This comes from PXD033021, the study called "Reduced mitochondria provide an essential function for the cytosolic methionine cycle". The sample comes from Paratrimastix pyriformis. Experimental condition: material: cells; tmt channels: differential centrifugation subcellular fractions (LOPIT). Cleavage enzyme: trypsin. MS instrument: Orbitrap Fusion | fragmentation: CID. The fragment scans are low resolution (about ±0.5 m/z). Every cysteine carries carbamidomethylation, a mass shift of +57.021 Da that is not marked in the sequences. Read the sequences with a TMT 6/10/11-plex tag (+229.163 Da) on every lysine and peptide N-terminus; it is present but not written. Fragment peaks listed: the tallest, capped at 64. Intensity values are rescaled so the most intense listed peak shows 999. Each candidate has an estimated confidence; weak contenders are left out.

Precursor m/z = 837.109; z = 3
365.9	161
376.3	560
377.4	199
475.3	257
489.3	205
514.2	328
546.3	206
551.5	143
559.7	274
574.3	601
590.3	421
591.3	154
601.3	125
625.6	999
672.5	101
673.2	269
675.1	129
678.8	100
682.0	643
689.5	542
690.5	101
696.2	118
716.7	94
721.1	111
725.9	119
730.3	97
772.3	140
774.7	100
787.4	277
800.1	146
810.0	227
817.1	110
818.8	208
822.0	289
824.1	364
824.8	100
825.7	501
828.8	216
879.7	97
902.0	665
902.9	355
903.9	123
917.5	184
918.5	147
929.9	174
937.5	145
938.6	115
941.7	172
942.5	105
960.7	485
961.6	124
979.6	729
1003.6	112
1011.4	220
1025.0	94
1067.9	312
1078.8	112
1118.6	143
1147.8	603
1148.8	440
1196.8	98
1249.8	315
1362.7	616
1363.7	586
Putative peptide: ENAGEDCLMLPLTFVDVK
Confidence: very high, 99%
Calculated mass: 2508.3010 Da
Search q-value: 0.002
Source protein: Narbonolide/10-deoxymethynolide synthase PikA1 (PAPYR_8948, A0ABQ8U9J5)
Protein positions: 2169-2186
Protein's organism: Paratrimastix pyriformis
Neutral mass: 2508.305 Da
Residues whose order the peaks leave open: E1-G4, E5-L8, P11-L12, T13-F14
Fragment ions:
- y1, 376.3
- y1 iso1, 377.4
- y2, 475.3
- y8²⁺, 574.3
- y3, 590.3
- y3 iso1, 591.3
- b4, 601.3
- b9²⁺, 625.6
- y4-NH3, 672.5
- b10²⁺, 682.0
- y4, 689.5
- y4 iso1, 690.5
- b5 or b11²⁺, 730.3
- b14-H2O²⁺, 902.0
- y6, 937.5
- b15²⁺, 960.7
- b17²⁺, 1067.9
- b8, 1118.6
- y8, 1147.8
- y8 iso1, 1148.8
- b10, 1362.7
- b10 iso1, 1363.7